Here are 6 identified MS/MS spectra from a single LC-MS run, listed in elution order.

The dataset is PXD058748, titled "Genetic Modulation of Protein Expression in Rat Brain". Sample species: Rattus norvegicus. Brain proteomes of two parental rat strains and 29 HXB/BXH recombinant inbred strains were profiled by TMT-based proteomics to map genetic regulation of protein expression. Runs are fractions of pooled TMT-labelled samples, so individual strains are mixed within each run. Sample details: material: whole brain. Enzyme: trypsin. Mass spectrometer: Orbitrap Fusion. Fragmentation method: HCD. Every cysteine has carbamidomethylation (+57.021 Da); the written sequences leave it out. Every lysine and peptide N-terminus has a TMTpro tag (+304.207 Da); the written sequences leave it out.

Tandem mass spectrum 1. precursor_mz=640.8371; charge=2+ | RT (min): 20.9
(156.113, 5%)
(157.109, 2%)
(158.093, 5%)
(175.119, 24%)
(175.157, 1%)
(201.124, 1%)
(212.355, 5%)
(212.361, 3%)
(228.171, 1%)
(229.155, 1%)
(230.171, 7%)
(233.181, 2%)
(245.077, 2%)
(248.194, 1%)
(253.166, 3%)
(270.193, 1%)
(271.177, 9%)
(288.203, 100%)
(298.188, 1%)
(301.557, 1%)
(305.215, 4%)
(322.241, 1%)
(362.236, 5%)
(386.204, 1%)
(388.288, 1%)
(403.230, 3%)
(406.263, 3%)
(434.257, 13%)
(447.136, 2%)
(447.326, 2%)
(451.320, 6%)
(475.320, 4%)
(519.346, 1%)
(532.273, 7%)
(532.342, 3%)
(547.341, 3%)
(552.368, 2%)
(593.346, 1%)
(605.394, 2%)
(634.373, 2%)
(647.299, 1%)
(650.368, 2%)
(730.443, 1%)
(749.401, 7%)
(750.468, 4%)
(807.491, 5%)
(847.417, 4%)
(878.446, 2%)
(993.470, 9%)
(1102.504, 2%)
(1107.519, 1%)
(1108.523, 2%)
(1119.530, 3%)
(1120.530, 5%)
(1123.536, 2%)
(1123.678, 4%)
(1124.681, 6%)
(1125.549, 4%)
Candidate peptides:
  ELSDEDIR, 99%
Formula: C47[13C]7H90N12[15N]2O21; Precursor mass error: +1.2 ppm
Fragment ions:
157.109 y1-H2O
158.093 y1-NH3
175.119 y1
201.124 int(LS)
245.077 int(DE)
270.193 y2-H2O
271.177 y2-NH3
288.203 y2
305.215 whole tag
386.204 y3-NH3
403.230 y3
406.263 a1
434.257 b1
447.136 int(SDED)
519.346 a2
532.273 y4
547.341 b2
634.373 b3
647.299 y5
749.401 b4
847.417 y7
878.446 b5
993.470 b6

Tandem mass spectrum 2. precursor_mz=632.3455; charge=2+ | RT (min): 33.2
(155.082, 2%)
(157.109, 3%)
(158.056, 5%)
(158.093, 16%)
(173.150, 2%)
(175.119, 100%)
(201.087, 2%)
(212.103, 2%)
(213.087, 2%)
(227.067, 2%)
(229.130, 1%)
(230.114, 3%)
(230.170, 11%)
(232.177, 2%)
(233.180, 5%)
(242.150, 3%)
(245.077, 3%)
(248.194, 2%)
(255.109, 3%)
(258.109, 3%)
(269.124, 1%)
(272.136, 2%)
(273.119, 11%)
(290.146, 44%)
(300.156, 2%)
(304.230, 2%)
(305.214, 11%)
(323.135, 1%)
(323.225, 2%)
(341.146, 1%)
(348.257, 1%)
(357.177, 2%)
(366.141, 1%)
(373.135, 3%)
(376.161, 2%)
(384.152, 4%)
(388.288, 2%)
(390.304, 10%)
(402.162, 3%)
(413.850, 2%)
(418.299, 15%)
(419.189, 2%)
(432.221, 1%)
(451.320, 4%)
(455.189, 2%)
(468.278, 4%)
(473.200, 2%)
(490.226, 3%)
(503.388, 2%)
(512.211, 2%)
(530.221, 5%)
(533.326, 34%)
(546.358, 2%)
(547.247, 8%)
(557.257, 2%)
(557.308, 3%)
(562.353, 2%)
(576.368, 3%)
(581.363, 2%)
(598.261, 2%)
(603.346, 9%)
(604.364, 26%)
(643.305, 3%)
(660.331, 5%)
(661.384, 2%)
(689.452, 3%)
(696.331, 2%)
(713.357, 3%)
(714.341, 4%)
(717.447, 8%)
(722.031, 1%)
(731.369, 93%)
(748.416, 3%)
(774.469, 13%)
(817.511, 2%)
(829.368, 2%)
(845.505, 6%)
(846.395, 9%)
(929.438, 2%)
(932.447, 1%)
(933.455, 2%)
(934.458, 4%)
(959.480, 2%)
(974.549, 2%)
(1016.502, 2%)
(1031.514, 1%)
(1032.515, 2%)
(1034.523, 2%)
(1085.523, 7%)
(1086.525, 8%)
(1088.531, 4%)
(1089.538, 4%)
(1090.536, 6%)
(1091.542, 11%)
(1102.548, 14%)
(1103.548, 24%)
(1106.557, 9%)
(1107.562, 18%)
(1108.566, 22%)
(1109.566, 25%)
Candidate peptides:
  LDALGAEDR, 99%
Formula: C47[13C]7H91N13[15N]2O19; Precursor mass error: -2.1 ppm
Fragment ions:
157.109 y1-H2O
158.093 y1-NH3
175.119 y1
201.087 int(AE)
227.067 int(ED-H2O)
242.150 int(ALG)
245.077 int(ED)
258.109 int(GAE)
272.136 y2-H2O
273.119 y2-NH3
290.146 y2
300.156 int(DAL)
305.214 whole tag
357.177 int(DALG)
373.135 int(GAED)
390.304 a1
402.162 y3-NH3
418.299 b1
419.189 y3
473.200 y4-NH3
490.226 y4
530.221 y5-NH3
533.326 b2
547.247 y5
576.368 a3
604.364 b3
643.305 y6-NH3
660.331 y6
689.452 a4
713.357 y7-H2O
714.341 y7-NH3
717.447 b4
731.369 y7
774.469 b5
817.511 a6
829.368 y8-NH3
845.505 b6
846.395 y8
974.549 b7

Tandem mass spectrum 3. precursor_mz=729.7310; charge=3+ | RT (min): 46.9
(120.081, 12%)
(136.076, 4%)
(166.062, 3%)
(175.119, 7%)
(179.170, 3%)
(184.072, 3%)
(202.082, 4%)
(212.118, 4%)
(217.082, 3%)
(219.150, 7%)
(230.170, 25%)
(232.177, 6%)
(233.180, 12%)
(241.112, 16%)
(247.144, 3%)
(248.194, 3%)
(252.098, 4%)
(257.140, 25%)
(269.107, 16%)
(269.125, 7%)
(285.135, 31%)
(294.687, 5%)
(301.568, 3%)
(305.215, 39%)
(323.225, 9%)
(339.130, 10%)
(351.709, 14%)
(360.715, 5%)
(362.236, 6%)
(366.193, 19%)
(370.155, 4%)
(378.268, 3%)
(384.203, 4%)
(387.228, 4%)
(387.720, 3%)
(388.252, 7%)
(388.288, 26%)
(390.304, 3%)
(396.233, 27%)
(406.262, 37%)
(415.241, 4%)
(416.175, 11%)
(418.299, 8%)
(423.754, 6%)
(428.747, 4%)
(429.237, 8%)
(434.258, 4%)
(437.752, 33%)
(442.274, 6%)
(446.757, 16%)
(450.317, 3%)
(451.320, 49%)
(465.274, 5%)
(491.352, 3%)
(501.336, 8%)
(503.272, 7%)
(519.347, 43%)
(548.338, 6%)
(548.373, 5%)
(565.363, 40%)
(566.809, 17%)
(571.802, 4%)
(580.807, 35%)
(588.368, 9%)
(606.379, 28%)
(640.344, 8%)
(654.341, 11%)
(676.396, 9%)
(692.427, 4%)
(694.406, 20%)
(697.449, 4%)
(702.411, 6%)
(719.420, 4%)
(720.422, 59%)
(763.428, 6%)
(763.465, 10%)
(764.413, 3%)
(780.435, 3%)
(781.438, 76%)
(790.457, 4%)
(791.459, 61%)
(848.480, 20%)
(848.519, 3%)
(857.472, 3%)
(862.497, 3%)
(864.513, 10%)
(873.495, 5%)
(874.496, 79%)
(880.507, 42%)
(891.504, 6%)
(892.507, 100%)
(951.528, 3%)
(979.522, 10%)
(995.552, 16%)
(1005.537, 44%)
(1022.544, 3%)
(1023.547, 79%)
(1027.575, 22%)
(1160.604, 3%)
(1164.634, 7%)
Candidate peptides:
  TLSNATMHFVSENK, 99%
Formula: C83[13C]14H157N21[15N]4O29S; Precursor mass error: +2.8 ppm
Fragment ions:
120.081 Imm-F
184.072 int(SN-H2O)
202.082 int(SN)
217.082 int(SE)
219.150 int(FV-CO)
241.112 int(MH-CO)
247.144 int(FV)
257.140 int(HF-CO)
269.107 int(MH)
285.135 int(HF)
305.215 whole tag
370.155 int(TMH)
378.268 a1
384.203 int(HFV)
406.262 b1
416.175 int(MHF)
451.320 y1
491.352 a2
501.336 b2-H2O
519.347 b2
548.338 y2-NH3
565.363 y2
571.802 b8-H2O^2
580.807 b8^2
588.368 b3-H2O
606.379 b3
654.341 b9^2
676.396 y3-H2O
692.427 a4
694.406 y3
702.411 b4-H2O
720.422 b4
763.428 y4-H2O
763.465 a5
764.413 y4-NH3
781.438 y4
791.459 b5
862.497 y5-H2O
864.513 a6
874.496 b6-H2O
880.507 y5
892.507 b6
995.552 a7
1005.537 b7-H2O
1023.547 b7
1027.575 y6
1160.604 b8
1164.634 y7

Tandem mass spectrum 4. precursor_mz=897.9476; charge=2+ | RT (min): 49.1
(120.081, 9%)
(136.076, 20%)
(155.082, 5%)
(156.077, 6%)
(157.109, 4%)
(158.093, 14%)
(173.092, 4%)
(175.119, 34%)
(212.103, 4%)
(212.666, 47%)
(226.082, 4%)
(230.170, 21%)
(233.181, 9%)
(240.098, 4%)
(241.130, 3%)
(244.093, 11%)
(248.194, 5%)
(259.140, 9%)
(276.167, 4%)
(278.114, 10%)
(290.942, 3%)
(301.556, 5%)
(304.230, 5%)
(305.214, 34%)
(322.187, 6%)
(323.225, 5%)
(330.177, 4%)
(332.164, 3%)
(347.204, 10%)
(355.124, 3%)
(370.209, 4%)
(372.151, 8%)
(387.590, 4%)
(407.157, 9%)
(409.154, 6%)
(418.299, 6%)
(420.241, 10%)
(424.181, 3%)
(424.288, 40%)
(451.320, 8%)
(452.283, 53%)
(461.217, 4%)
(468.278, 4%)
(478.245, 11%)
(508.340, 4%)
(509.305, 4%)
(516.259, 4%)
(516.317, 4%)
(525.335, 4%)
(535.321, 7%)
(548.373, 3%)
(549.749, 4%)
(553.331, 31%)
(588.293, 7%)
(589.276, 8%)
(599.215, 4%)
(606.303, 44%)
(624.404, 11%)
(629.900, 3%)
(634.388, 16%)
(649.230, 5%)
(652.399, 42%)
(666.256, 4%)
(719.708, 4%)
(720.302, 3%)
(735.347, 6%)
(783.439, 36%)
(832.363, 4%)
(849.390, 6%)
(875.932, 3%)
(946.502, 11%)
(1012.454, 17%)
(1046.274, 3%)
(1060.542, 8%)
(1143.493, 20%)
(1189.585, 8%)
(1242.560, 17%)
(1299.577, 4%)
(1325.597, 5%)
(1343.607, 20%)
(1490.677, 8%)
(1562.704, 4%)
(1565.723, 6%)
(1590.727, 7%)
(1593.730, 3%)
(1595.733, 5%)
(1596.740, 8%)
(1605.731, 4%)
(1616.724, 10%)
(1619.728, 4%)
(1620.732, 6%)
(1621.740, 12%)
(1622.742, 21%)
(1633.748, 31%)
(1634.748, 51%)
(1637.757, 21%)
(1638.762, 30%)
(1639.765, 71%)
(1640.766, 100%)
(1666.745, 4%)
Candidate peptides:
  FTVMYNEQMATR, 99%
Formula: C72[13C]7H124N18[15N]2O23S2; Precursor mass error: +2.3 ppm
Fragment ions:
120.081 Imm-F
136.076 Imm-Y
155.082 int(AT-H2O)
157.109 y1-H2O
158.093 y1-NH3
173.092 int(AT)
175.119 y1
226.082 int(NE-H2O)
244.093 int(NE)
259.140 y2-NH3
276.167 y2
278.114 int(YN)
305.214 whole tag
330.177 y3-NH3
332.164 int(TVM)
347.204 y3
372.151 int(NEQ)
407.157 int(YNE)
409.154 int(MYN)
424.288 a1
452.283 b1
461.217 y4-NH3
478.245 y4
525.335 a2
535.321 b2-H2O
553.331 b2
588.293 y5-H2O
589.276 y5-NH3
606.303 y5
624.404 a3
634.388 b3-H2O
652.399 b3
735.347 y6
783.439 b4
832.363 y7-NH3
849.390 y7
946.502 b5
1012.454 y8
1060.542 b6
1143.493 y9
1189.585 b7
1242.560 y10
1325.597 y11-H2O
1343.607 y11

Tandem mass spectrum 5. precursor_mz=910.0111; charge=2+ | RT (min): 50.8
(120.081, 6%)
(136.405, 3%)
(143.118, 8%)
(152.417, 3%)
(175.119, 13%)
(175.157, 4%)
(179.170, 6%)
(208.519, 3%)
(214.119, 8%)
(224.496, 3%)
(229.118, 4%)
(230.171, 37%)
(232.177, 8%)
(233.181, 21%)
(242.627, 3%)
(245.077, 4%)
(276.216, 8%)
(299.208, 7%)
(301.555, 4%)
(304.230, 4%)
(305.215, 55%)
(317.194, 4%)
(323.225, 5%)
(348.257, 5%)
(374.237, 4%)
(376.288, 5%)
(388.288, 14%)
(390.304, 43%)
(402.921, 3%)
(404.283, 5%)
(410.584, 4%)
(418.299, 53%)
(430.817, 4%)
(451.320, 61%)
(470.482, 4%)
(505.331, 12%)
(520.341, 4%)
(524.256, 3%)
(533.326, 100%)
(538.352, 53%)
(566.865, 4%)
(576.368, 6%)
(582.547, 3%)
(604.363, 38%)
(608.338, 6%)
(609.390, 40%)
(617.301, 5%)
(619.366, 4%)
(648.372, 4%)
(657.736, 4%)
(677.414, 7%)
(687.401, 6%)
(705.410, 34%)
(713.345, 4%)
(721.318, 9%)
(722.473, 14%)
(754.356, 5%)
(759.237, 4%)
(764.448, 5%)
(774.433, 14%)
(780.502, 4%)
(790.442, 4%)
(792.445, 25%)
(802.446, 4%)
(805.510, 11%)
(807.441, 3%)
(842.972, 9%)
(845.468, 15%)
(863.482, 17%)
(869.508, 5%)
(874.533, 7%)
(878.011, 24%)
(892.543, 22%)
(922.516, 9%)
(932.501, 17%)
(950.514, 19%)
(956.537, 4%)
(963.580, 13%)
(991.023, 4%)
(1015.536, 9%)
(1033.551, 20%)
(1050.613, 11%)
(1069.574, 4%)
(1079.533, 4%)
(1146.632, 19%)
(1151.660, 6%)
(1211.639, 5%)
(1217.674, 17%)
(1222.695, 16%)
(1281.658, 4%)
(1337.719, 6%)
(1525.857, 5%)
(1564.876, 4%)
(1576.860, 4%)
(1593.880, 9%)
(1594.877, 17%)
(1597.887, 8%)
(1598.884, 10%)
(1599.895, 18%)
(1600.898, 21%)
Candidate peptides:
  IDATSASM(+15.99)LASK, 99%
Formula: C65[13C]14H137N15[15N]4O26S; Precursor mass error: +1.2 ppm
Fragment ions:
305.215 whole tag
390.304 a1
418.299 b1
451.320 y1
505.331 a2
520.341 y2-H2O
533.326 b2
538.352 y2
576.368 a3
604.363 b3
608.338 y9^2
609.390 y3
677.414 a4
687.401 b4-H2O
705.410 b4
722.473 y4
764.448 a5
774.433 b5-H2O
792.445 b5
805.510 y5-CH4SO
845.468 b6-H2O
863.482 b6
869.508 y5
878.011 prec-CH4SO^2
892.543 y6-CH4SO
922.516 a7
932.501 b7-H2O
950.514 b7
956.537 y6
963.580 y7-CH4SO
1033.551 b8-CH4SO
1050.613 y8-CH4SO
1079.533 b8-H2O
1146.632 b9-CH4SO
1151.660 y9-CH4SO
1217.674 b10-CH4SO
1222.695 y10-CH4SO
1281.658 b10
1337.719 y11-CH4SO

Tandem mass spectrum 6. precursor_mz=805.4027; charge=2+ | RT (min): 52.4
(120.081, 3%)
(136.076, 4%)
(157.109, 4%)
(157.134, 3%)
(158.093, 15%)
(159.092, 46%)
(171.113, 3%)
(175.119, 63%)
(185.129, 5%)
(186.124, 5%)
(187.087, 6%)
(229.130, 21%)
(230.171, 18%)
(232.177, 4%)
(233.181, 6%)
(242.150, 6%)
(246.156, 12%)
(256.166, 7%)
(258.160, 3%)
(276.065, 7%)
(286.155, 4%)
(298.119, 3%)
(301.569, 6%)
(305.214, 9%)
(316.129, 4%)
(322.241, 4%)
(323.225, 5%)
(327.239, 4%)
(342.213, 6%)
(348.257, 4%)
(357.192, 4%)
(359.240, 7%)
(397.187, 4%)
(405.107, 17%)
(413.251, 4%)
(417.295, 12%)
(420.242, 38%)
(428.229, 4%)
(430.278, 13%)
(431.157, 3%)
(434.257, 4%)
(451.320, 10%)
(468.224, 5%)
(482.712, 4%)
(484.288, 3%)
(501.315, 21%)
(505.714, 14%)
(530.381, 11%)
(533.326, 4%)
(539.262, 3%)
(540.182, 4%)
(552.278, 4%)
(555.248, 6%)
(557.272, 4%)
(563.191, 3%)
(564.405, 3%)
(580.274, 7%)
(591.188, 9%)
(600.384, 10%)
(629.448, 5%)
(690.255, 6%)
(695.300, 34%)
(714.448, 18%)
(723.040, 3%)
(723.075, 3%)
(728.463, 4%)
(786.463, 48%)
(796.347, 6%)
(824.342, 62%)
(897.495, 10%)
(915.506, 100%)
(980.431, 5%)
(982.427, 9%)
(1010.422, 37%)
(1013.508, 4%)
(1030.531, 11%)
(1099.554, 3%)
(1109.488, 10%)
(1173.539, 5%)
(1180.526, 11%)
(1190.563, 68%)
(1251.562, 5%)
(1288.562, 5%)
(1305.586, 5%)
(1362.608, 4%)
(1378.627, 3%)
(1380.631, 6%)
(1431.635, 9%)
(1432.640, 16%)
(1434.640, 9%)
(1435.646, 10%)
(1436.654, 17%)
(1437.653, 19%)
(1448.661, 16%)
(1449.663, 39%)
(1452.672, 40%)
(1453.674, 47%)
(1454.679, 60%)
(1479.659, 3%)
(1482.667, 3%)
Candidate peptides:
  DCDEWVAAIAR, 99%
Formula: C63[13C]7H109N17[15N]2O22S; Precursor mass error: +1.1 ppm
Fragment ions:
157.109 y1-H2O
157.134 int(AI-CO)
158.093 y1-NH3
159.092 Imm-W
171.113 int(VA)
175.119 y1
185.129 int(AI)
229.130 y2-NH3
242.150 int(VAA)
246.156 y2
256.166 int(AAI)
258.160 int(WV-CO)
276.065 int(CD)
286.155 int(WV)
298.119 int(EW-H2O)
305.214 whole tag
316.129 int(EW)
342.213 y3-NH3
357.192 int(WVA)
359.240 y3
405.107 int(CDE)
413.251 y4-NH3
420.242 b1
428.229 int(WVAA)
430.278 y4
431.157 int(DEW)
484.288 y5-NH3
501.315 y5
552.278 a2
580.274 b2
591.188 int(CDEW)
600.384 y6
695.300 b3
786.463 y7
796.347 a4
824.342 b4
897.495 y8-H2O
915.506 y8
982.427 a5
1010.422 b5
1013.508 y9-NH3
1030.531 y9
1109.488 b6
1173.539 y10-NH3
1180.526 b7
1190.563 y10
1251.562 b8